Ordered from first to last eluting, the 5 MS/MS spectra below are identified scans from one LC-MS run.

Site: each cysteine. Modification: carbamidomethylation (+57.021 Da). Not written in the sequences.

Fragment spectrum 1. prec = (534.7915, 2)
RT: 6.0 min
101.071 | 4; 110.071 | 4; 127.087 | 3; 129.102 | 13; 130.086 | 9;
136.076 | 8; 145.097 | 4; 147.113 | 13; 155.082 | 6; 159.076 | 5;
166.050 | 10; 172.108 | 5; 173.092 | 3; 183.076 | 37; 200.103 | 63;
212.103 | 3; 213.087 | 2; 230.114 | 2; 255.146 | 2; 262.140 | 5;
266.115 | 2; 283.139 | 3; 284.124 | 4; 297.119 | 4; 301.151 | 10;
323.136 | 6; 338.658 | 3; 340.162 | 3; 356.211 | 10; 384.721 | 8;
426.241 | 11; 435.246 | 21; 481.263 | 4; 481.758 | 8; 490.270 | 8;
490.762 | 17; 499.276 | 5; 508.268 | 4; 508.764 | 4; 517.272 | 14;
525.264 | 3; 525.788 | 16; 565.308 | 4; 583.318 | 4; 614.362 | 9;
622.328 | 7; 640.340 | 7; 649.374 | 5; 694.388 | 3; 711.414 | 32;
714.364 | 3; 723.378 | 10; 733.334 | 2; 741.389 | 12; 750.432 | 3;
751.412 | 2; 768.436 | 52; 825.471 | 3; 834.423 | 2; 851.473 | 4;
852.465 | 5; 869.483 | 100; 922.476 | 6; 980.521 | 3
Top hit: AQTGPPRVDK 99%
Precursor error: -3.7 ppm
Bond coverage: 7 of 9
Measured neutral mass: 1067.568 Da
Assigned peaks: 101.071 -> imm Q; 127.087 -> internal GP-CO; 129.102 -> y1-H2O; 130.086 -> y1-NH3; 147.113 -> y1; 155.082 -> internal GP; 159.076 -> internal TG; 172.108 -> a2; 183.076 -> b2-NH3; 200.103 -> b2; 212.103 -> internal QT-H2O; 230.114 -> internal QT; 262.140 -> y2; 283.139 -> b3-H2O; 284.124 -> b3-NH3; 301.151 -> b3; 340.162 -> b4-H2O; 356.211 -> y6 2+; 384.721 -> y7 2+; 426.241 -> y8-H2O 2+; 435.246 -> y8 2+; 490.270 -> y9-H2O 2+; 490.762 -> y9-NH3 2+; 499.276 -> y9 2+; 525.788 -> parent-H2O 2+; 565.308 -> internal PPRVD; 614.362 -> y5; 694.388 -> y6-NH3; 711.414 -> y6; 750.432 -> y7-H2O; 751.412 -> y7-NH3; 768.436 -> y7; 851.473 -> y8-H2O; 869.483 -> y8; 922.476 -> b9; 980.521 -> y9-NH3

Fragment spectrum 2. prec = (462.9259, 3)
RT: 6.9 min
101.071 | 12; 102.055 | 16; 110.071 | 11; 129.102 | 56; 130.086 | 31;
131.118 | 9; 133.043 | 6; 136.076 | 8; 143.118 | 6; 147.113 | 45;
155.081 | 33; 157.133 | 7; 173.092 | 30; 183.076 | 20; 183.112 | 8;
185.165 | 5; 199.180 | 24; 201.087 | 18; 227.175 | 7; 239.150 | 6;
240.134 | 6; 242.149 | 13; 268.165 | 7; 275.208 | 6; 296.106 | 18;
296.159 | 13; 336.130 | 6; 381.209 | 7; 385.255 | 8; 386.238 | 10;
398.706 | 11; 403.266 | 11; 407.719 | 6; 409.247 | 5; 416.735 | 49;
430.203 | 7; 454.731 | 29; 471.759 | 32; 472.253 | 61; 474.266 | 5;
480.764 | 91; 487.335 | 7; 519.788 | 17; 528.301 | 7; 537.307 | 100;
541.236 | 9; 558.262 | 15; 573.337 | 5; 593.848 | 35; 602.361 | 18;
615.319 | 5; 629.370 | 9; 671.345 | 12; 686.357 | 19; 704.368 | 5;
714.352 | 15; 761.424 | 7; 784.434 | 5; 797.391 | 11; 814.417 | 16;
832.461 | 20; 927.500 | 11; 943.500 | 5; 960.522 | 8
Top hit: EALLQASRDQKK 99%
Precursor error: -4.9 ppm
Bond coverage: 9 of 11
Measured neutral mass: 1385.756 Da
Assigned peaks: 101.071 -> imm Q; 102.055 -> a1; 129.102 -> y1-H2O; 130.086 -> y1-NH3; 147.113 -> y1; 173.092 -> a2; 183.076 -> b2-H2O; 199.180 -> internal LL-CO; 201.087 -> b2; 227.175 -> internal LL; 242.149 -> internal LQ; 275.208 -> y2; 296.159 -> b3-H2O; 385.255 -> y3-H2O; 386.238 -> y3-NH3; 403.266 -> y3; 409.247 -> b4-H2O; 416.735 -> y7 2+; 430.203 -> internal ASRD; 471.759 -> y8-H2O 2+; 472.253 -> y8-NH3 2+; 480.764 -> y8 2+; 528.301 -> y9-H2O 2+; 537.307 -> y9 2+; 593.848 -> y10 2+; 629.370 -> y11 2+; 761.424 -> y6; 832.461 -> y7; 943.500 -> y8-NH3; 960.522 -> y8

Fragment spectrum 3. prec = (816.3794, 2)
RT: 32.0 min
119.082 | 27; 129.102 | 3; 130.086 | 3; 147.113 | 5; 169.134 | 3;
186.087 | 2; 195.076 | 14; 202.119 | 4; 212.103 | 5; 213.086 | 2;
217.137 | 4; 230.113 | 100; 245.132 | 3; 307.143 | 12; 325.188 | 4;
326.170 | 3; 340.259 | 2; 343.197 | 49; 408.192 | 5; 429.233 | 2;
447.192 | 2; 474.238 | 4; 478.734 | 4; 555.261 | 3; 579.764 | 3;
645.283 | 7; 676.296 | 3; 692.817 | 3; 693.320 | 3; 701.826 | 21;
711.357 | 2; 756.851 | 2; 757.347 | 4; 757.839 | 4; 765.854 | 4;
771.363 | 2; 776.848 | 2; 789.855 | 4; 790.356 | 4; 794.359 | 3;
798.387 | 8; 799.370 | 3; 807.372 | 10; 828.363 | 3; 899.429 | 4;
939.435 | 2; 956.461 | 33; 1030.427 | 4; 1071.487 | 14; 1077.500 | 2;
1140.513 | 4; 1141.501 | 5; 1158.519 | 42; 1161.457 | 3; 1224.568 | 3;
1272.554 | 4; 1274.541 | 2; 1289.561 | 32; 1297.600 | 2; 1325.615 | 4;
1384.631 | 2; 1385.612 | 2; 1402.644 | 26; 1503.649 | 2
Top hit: TQLMSDGTSRFTCK 99%
Precursor error: -0.0 ppm
Bond coverage: 12 of 13
Measured neutral mass: 1630.744 Da
Assigned peaks: 129.102 -> y1-H2O; 130.086 -> y1-NH3; 147.113 -> y1; 202.119 -> a2; 212.103 -> b2-H2O; 213.086 -> b2-NH3; 217.137 -> internal LM-CO; 230.113 -> b2; 245.132 -> internal LM; 307.143 -> y2; 325.188 -> b3-H2O; 326.170 -> b3-NH3; 343.197 -> b3; 408.192 -> y3; 447.192 -> internal LMSD; 474.238 -> b4; 478.734 -> y8 2+; 555.261 -> y4; 579.764 -> y10 2+; 645.283 -> y11 2+; 676.296 -> b6; 692.817 -> y12-H2O 2+; 693.320 -> y12-H2O 2+ M+1; 701.826 -> y12 2+; 711.357 -> y5; 756.851 -> y13-H2O 2+; 757.347 -> y13-NH3 2+; 765.854 -> y13 2+; 798.387 -> y6; 807.372 -> parent-H2O 2+; 939.435 -> y8-NH3; 956.461 -> y8; 1071.487 -> y9; 1077.500 -> b10; 1140.513 -> y10-H2O; 1141.501 -> y10-NH3; 1158.519 -> y10; 1224.568 -> b11; 1289.561 -> y11; 1325.615 -> b12; 1384.631 -> y12-H2O; 1385.612 -> y12-NH3; 1402.644 -> y12

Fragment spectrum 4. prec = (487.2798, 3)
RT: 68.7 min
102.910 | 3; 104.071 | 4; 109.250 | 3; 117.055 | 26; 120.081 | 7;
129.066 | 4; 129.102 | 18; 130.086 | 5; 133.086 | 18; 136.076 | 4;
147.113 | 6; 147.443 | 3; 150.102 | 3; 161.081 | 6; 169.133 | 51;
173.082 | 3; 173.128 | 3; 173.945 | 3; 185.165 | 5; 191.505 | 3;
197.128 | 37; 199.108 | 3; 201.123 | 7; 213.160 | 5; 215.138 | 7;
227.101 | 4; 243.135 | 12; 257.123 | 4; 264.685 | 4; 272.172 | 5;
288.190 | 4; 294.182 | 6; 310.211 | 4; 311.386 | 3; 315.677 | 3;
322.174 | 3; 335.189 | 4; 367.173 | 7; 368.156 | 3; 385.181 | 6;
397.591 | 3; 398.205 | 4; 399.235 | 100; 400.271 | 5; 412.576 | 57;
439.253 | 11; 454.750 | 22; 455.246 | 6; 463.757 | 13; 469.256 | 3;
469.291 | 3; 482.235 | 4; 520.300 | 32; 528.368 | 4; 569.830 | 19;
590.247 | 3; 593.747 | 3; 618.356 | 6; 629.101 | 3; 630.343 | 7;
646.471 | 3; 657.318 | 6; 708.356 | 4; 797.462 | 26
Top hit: (-17.03)-QLPVLEPGDKPRK 99%
Precursor error: -1.3 ppm
Bond coverage: 8 of 12
Measured neutral mass: 1458.818 Da
Assigned peaks: 129.102 -> y1-H2O; 130.086 -> y1-NH3; 147.113 -> y1; 185.165 -> internal VL-CO; 197.128 -> a2; 199.108 -> internal EP-CO; 213.160 -> internal VL; 215.138 -> internal LE-CO; 227.101 -> internal EP; 243.135 -> internal LE; 264.685 -> y4 2+; 294.182 -> a3; 310.211 -> internal LPV; 322.174 -> b3; 398.205 -> internal PGDK; 399.235 -> y7 2+; 400.271 -> y3; 412.576 -> y11 3+; 439.253 -> internal PVLE; 454.750 -> y8-H2O 2+; 455.246 -> y8-NH3 2+; 463.757 -> y8 2+; 520.300 -> y9 2+; 528.368 -> y4; 569.830 -> y10 2+; 618.356 -> y11 2+; 797.462 -> y7

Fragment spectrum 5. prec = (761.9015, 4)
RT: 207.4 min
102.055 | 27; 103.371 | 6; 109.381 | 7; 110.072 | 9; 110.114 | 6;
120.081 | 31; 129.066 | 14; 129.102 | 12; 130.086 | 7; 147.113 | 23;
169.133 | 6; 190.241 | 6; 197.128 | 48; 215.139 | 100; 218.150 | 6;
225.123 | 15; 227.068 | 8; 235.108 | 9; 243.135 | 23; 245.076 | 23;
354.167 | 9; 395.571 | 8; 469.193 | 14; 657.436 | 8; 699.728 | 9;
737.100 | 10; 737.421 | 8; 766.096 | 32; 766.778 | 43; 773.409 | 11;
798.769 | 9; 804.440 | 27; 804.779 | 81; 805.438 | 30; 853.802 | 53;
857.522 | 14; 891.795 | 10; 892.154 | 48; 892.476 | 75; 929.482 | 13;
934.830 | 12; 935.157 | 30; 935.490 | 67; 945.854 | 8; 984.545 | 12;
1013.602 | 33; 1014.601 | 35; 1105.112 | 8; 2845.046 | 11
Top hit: EIEDFDSLEALRLEGNTVGVEAARVIAK 90%
Precursor error: -1.9 ppm
Bond coverage: 10 of 27
Measured neutral mass: 3043.577 Da
Assigned peaks: 102.055 -> a1; 120.081 -> imm F; 129.102 -> y1-H2O; 130.086 -> y1-NH3; 147.113 -> y1; 215.139 -> a2; 218.150 -> y2; 225.123 -> b2-H2O; 243.135 -> b2; 354.167 -> b3-H2O; 469.193 -> b4-H2O; 657.436 -> y6; 737.100 -> y21 3+; 766.096 -> y22 3+; 804.440 -> y23 3+; 805.438 -> y16-NH3 2+; 857.522 -> y8; 891.795 -> y25 3+; 934.830 -> y26 3+; 935.157 -> y26 3+ M+1; 935.490 -> y26 3+ M+2; 1013.602 -> y10; 1014.601 -> y10 M+1

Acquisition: The sample comes from Homo sapiens. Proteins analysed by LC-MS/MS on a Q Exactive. Conditions of this sample: method: Q Exactive, LC-MS/MS. Digested with trypsin. Fragmentation was carried out by HCD.